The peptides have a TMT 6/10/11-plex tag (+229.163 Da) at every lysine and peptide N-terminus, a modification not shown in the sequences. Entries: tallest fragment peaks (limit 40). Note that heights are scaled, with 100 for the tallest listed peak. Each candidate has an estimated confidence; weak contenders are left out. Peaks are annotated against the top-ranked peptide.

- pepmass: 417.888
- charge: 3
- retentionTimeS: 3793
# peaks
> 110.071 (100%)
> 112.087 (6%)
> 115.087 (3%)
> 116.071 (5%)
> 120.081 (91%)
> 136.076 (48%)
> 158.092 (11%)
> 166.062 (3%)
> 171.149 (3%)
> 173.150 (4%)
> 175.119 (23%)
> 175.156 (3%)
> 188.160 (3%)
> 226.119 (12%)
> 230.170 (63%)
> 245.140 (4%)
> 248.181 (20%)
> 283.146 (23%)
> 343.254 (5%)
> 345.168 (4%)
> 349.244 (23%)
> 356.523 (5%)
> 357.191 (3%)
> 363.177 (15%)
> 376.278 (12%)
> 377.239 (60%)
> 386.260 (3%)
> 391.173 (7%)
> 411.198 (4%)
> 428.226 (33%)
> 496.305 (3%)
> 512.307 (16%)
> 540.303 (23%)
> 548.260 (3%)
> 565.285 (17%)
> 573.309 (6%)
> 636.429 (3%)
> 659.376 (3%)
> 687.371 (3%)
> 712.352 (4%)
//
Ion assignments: 175.119 y1 +R, 428.226 y4 +D(-h2o)GV, 565.285 y5 +H, 283.146 y5²⁺, 712.352 y6 +F, 377.239 b1 +F, 540.303 b2 +Y, 687.371 b3 +F, 158.092 y1-NH3, 411.198 y4-NH3, 548.260 y5-NH3, 349.244 a1, 512.307 a2, 659.376 a3, 391.173 internal-HD(-h2o)GV, 110.071 H immonium, 112.087 R-NH3 immonium, 120.081 F immonium, 136.076 Y immonium, 230.170 whole tag
Ranking:
- FYFHD(-h2o)GVR (0.85)
- none of these (0.15)
Modifications: dehydration on D5
Intensity explained: 83%
Cleavages seen: 5 of 7
Order taken from the database: D5-V7

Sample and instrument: Organism: Homo sapiens. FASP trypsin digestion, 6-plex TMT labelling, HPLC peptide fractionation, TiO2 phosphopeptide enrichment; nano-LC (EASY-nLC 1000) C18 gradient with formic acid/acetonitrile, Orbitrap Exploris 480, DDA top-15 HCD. Digest: trypsin. For these spectra the fragmentation method was HCD.